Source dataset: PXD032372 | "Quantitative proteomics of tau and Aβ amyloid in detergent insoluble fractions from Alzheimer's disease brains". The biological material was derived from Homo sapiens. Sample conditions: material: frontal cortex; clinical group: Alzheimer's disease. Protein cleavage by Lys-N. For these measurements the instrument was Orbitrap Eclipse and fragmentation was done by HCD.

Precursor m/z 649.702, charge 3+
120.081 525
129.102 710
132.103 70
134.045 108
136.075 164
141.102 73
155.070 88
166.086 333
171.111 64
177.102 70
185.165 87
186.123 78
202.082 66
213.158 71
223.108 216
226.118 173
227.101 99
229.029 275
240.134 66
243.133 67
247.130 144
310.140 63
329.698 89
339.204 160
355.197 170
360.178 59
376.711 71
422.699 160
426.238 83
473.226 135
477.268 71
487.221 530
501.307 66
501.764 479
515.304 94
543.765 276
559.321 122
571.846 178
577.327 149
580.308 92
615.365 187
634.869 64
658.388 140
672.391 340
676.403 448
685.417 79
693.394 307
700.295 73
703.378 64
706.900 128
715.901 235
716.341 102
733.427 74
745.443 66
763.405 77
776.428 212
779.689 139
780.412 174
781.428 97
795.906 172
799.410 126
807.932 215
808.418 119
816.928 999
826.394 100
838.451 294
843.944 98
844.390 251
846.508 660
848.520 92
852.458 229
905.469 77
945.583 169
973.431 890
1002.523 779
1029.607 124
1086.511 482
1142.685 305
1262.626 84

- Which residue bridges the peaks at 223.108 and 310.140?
  The difference is 87.032, which corresponds to serine (S), residue mass 87.032.

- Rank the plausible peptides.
  KAYLTVLGVPEKPQISGF (99%)

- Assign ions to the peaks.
  - imm F, 120.081
- imm Y, 136.075
- y1, 166.086
- y2, 223.108
- y3, 310.140
- b6-H2O²⁺, 329.698
- internal PQI, 339.204
- internal PEK, 355.197
- internal YLTV, 477.268
- y9²⁺, 501.764
- b5-H2O, 559.321
- b5, 577.327
- internal PEKPQ, 580.308
- b6-H2O, 658.388
- b6, 676.403
- internal PEKPQI, 693.394
- y7, 776.428
- b8, 846.508
- y8, 905.469
- b9, 945.583
- y9, 1002.523

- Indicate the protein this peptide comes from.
  Cell adhesion molecule 2 (CADM2, Q8N3J6), residues 115 to 132.

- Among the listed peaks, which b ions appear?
  b5, b6, b8 and b9.

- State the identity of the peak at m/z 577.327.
  m/z 577.327 is identified as b5, representing the first 5 residues (KAYLT), charge 1+.

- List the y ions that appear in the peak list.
  y1, y2, y3, y7, y8 and y9.